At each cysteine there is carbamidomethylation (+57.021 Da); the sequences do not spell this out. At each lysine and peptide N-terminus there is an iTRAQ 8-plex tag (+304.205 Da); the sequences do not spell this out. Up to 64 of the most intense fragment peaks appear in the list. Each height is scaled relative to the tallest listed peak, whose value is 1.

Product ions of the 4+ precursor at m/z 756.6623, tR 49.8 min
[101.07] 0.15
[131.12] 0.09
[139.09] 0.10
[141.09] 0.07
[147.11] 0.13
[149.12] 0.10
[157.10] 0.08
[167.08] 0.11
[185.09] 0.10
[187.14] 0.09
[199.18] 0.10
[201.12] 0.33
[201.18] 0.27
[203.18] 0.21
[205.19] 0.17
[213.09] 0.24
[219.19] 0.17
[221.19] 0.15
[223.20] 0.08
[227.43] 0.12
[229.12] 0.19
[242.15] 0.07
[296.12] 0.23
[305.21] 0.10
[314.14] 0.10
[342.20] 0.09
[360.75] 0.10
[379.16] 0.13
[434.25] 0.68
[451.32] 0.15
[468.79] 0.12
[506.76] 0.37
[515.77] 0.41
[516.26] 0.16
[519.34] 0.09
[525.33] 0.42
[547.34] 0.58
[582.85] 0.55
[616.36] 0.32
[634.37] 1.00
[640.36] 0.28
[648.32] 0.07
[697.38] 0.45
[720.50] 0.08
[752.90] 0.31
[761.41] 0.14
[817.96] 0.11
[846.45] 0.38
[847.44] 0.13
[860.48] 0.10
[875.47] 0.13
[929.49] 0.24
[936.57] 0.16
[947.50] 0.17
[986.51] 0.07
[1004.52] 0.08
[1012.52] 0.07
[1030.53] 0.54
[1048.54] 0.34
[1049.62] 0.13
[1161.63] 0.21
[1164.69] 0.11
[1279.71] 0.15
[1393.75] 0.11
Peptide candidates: {"EISPDTTLLDLQNN(deam)DISELRK": "near certain, 99%"}
Modified residues: deamidation on N14; Elemental formula: C116[13C]14H219N33[15N]2O46; Calculated mass: 3022.6284 Da; Error: -2.7 ppm; Cleavages seen: 17 of 20; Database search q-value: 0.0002; Observed mass: 3022.620 Da
Matched peaks:
101.07	imm. Q
157.10	int SP-CO
167.08	int SP-H2O
185.09	int SP
201.12	int IS
213.09	int PD
229.12	int LD
242.15	int LQ
296.12	int PDT-H2O
305.21	intact tag
314.14	int PDT
342.20	int LLD
360.75	y3²⁺
434.25	b1
451.32	y1
468.79	y5²⁺
519.34	a2
525.33	y6²⁺
547.34	b2
582.85	y7²⁺
616.36	b3-H2O
634.37	b3
640.36	y8²⁺
697.38	y9²⁺
720.50	y3
752.90	y10-NH3²⁺
761.41	y10²⁺
817.96	y11²⁺
846.45	b5
875.47	y12²⁺
929.49	b6-H2O
936.57	y5
947.50	b6
1030.53	b7-H2O
1048.54	b7
1161.63	b8
1164.69	y7
1279.71	y8
1393.75	y9

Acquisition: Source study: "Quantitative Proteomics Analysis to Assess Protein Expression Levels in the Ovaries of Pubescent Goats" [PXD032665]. The sample under study is from Capra hircus. Sample details: strain: Anhui white goat; material: ovary; itraq mix: prepubertal and pubertal ovaries. The enzyme used for digestion was trypsin. Which instrument? Q Exactive HF.